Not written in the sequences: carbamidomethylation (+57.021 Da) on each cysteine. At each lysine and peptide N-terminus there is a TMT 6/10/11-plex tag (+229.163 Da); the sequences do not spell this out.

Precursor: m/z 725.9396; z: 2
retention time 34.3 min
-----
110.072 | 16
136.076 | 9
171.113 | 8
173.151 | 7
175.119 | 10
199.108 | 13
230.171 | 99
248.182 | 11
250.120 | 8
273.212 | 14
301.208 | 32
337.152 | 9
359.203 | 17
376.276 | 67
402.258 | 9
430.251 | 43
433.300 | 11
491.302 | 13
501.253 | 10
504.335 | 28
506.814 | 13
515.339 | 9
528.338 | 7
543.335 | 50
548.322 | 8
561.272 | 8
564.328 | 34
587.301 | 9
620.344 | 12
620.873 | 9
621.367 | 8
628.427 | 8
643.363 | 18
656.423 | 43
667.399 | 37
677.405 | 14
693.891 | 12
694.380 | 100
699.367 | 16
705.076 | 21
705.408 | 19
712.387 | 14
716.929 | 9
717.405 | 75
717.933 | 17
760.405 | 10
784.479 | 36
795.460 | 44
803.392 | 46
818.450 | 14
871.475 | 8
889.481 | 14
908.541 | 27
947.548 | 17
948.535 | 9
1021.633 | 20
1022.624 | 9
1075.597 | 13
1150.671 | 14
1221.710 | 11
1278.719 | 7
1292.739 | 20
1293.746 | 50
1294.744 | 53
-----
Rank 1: AELIQYQK (99%)
Calculated mass: 1449.8597 Da
Precursor mass error: +3.4 ppm
Intensity explained: 44%
Bonds covered: 7 of 7
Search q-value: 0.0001
Organism: Rattus norvegicus
Matched peaks:
-----
110.072 | 16 (unassigned)
136.076 | 9 (imm Y)
171.113 | 8 (unassigned)
173.151 | 7 (unassigned)
175.119 | 10 (unassigned)
199.108 | 13 (unassigned)
230.171 | 99 (cleaved tag)
248.182 | 11 (unassigned)
250.120 | 8 (unassigned)
273.212 | 14 (a1)
301.208 | 32 (b1)
337.152 | 9 (unassigned)
359.203 | 17 (unassigned)
376.276 | 67 (y1)
402.258 | 9 (a2)
430.251 | 43 (b2)
433.300 | 11 (unassigned)
491.302 | 13 (unassigned)
501.253 | 10 (unassigned)
504.335 | 28 (y2)
506.814 | 13 (unassigned)
515.339 | 9 (a3)
528.338 | 7 (unassigned)
543.335 | 50 (b3)
548.322 | 8 (unassigned)
561.272 | 8 (unassigned)
564.328 | 34 (unassigned)
587.301 | 9 (unassigned)
620.344 | 12 (unassigned)
620.873 | 9 (unassigned)
621.367 | 8 (unassigned)
628.427 | 8 (a4)
643.363 | 18 (unassigned)
656.423 | 43 (b4)
667.399 | 37 (y3)
677.405 | 14 (unassigned)
693.891 | 12 (unassigned)
694.380 | 100 (unassigned)
699.367 | 16 (unassigned)
705.076 | 21 (unassigned)
705.408 | 19 (unassigned)
712.387 | 14 (unassigned)
716.929 | 9 (precursor-H2O(2+))
717.405 | 75 (unassigned)
717.933 | 17 (unassigned)
760.405 | 10 (unassigned)
784.479 | 36 (b5)
795.460 | 44 (y4)
803.392 | 46 (unassigned)
818.450 | 14 (unassigned)
871.475 | 8 (unassigned)
889.481 | 14 (unassigned)
908.541 | 27 (y5)
947.548 | 17 (b6)
948.535 | 9 (unassigned)
1021.633 | 20 (y6)
1022.624 | 9 (unassigned)
1075.597 | 13 (b7)
1150.671 | 14 (y7)
1221.710 | 11 (unassigned)
1278.719 | 7 (unassigned)
1292.739 | 20 (unassigned)
1293.746 | 50 (unassigned)
1294.744 | 53 (unassigned)
-----
Probable second peptide in the scan: AINDCPTSSLATPEDK, 3+, precursor 726.38. Ions: 491.302 y2, 528.338 b3, 620.344 y3, 643.363 b4, 803.392 b5, 818.450 y5, 889.481 y6

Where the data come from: Source organism: Rattus norvegicus. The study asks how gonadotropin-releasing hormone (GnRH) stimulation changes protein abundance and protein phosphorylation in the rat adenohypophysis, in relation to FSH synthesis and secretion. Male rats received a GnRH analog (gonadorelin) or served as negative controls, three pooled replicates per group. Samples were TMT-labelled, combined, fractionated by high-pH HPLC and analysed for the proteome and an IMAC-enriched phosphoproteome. Conditions of this sample: material: adenohypophysis; multiplexed conditions: negative control and GnRH (gonadorelin) treated. The digestion used trypsin. Instrument used: Q Exactive HF. Fragmentation used: HCD.